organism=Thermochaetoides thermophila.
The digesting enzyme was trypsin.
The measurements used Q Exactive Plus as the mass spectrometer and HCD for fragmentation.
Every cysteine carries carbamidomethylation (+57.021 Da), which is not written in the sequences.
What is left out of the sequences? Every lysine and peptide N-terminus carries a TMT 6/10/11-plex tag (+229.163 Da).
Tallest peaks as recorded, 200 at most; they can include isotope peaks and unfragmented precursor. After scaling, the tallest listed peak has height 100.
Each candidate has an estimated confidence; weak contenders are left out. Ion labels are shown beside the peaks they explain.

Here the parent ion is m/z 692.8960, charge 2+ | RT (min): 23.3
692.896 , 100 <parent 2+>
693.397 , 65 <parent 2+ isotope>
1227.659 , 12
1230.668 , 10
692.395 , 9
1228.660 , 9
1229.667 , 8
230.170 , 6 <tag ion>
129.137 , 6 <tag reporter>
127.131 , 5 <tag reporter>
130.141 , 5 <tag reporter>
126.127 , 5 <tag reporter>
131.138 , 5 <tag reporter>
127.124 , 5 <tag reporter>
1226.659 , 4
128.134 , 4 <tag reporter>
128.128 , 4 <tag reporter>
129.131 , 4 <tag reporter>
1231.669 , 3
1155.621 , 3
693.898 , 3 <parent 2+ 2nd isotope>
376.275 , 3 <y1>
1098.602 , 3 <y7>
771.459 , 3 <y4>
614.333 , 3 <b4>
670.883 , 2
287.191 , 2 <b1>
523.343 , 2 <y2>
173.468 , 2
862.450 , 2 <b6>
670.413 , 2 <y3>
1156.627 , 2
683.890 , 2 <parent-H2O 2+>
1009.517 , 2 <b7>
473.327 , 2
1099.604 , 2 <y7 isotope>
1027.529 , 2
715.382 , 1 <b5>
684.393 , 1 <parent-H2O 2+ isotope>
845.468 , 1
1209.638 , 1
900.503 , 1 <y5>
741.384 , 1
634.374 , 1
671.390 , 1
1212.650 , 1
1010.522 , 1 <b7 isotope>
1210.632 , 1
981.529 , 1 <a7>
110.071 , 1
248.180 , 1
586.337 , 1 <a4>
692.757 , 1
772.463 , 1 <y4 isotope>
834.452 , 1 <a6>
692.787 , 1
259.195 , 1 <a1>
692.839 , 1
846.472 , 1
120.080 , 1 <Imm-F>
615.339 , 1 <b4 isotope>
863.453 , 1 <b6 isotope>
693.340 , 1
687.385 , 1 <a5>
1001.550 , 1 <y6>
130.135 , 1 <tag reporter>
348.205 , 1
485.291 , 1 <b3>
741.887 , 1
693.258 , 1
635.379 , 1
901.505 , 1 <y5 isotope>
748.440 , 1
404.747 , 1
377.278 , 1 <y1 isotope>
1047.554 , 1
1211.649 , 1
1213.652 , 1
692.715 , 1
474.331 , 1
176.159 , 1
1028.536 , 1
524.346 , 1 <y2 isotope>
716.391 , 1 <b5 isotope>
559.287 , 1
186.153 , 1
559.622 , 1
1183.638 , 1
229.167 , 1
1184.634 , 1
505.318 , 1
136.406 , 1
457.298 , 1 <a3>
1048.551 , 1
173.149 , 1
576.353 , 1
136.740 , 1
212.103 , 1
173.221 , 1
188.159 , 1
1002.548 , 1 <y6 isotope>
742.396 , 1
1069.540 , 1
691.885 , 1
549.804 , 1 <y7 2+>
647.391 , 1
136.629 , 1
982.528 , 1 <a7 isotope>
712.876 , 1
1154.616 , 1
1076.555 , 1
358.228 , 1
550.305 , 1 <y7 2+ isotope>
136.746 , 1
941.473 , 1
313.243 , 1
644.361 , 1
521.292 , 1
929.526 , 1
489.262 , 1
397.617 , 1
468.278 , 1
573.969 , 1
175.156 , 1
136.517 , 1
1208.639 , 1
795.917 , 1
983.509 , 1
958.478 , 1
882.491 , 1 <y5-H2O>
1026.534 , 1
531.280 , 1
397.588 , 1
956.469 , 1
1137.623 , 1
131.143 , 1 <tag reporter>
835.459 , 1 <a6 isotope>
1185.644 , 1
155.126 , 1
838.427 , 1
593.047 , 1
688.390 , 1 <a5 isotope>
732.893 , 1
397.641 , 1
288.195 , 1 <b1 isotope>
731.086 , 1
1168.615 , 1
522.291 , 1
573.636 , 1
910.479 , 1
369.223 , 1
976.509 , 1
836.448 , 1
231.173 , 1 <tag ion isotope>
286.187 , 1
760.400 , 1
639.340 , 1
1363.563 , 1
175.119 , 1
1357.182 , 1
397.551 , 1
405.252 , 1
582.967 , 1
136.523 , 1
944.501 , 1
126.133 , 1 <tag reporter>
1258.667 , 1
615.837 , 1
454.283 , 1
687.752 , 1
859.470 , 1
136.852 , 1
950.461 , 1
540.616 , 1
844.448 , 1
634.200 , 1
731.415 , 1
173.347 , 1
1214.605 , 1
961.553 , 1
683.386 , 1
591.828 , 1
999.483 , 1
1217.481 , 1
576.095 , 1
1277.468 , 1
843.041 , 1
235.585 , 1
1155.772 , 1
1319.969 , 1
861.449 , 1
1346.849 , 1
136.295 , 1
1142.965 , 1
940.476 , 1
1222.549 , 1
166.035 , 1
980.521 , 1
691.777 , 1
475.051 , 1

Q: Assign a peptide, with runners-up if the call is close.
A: GPTETFFK
Match confidence: 0.99
Probable co-eluting peptide: QYLPNMAVGFNHPK, 3+, precursor 692.05. Ions: y2 473.327, b2 521.292, b3 634.374, b5 845.468, b6 976.509, b7 1047.554, y9 1229.667